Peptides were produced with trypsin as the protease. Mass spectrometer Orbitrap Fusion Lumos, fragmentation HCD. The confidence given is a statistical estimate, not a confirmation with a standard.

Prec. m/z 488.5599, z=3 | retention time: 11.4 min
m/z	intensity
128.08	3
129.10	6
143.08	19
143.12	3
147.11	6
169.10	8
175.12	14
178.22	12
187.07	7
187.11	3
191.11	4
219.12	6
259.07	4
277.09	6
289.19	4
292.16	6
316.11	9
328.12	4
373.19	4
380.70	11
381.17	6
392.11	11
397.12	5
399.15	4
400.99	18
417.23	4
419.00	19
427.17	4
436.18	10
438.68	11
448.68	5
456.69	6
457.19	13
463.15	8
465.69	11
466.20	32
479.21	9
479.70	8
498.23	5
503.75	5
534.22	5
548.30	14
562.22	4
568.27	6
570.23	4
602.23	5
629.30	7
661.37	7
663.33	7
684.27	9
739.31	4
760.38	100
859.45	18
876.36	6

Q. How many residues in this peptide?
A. Peptide length = 13 residues.

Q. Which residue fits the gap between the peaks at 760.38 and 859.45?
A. The interval measures 99.07 and matches valine (V), residue mass 99.07.

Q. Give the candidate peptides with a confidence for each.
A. AAADEM(ox)VPDMNKR
P(correct): 0.99

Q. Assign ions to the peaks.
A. y1 (175.12) | y4 (548.30) | y5 (663.33) | y6 (760.38) | y6++ (380.70) | y7 (859.45) | y8++ (503.75) | y9++ (568.27) | b2 (143.08) | internal ADE (316.11) | internal DEM(ox) (392.11) | internal ADEM(ox) (463.15)

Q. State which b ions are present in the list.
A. b2.

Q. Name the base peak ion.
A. The ion at m/z 760.38 is y6, corresponding to the last 6 residues (PDMNKR), charge 1+.

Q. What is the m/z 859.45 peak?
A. Peak at m/z 859.45, assigned y7: the last 7 residues (VPDMNKR), charge 1+.